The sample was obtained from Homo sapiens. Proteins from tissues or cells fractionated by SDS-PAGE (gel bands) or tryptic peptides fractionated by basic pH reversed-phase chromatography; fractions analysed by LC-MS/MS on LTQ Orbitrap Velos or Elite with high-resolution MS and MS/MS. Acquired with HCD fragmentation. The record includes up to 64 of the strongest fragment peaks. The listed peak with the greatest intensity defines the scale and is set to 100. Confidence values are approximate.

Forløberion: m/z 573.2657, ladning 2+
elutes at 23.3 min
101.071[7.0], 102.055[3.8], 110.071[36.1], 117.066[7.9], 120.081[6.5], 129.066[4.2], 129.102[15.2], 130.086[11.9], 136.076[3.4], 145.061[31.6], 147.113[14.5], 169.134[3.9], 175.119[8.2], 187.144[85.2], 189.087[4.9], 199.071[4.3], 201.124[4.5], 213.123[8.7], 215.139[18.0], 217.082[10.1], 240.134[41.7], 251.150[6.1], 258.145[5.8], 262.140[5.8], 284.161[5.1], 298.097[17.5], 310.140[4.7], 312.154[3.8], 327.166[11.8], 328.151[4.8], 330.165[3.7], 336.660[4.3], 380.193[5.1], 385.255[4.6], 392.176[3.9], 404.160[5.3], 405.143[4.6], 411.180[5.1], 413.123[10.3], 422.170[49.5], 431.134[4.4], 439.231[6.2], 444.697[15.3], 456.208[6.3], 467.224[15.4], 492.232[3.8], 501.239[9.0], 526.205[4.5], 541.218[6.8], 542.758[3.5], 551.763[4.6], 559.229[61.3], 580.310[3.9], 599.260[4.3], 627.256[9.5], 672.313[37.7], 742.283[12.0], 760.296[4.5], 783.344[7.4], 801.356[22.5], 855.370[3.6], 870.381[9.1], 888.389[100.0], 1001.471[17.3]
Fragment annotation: 888.389 y7 | 559.229 y4 | 422.170 y3 | 240.134 b2-H2O | 672.313 y5 | 110.071 Imm-H | 145.061 b1 | 801.356 y6 | 298.097 internal HC[Carbamidomethyl] | 1001.471 y8 | 467.224 internal SELH | 444.697 y7 2+ | 129.102 y1-H2O | 147.113 y1 | 130.086 y1-NH3 | 327.166 b3-H2O | 413.123 internal HC[Carbamidomethyl]D | 217.082 internal SE | 870.381 y7-H2O | 501.239 y8 2+ | 117.066 a1 | 783.344 y6-H2O | 541.218 y4-H2O | 456.208 b4-H2O | 251.150 internal LH | 258.145 b2 | 262.140 y2 | 404.160 y3-H2O | 411.180 internal LHC[Carbamidomethyl] | 380.193 internal ELH | 189.087 internal SE-CO | 328.151 y5-NH3 2+ | 405.143 y3-NH3 | 526.205 internal LHC[Carbamidomethyl]D | 201.124 internal LS | 336.660 y5 2+ | 199.071 internal SE-H2O | 392.176 y6-H2O 2+ | 492.232 y8-H2O 2+ | 102.055 Imm-E | 312.154 internal LSE-H2O | 330.165 internal LSE
Peptide: [Carbamyl]-TLSELHC[Carbamidomethyl]DK
Confidence: probable, 90%
Modifications: carbamylation on the N-terminus and carbamidomethylation on C7; Theoretical neutral mass: 1144.5183 Da; Precursor error: -1.2 ppm; Matched intensity: 75%; Cleavages seen: 8 of 8; Observed mass: 1144.517 Da; Residues whose order the peaks leave open: none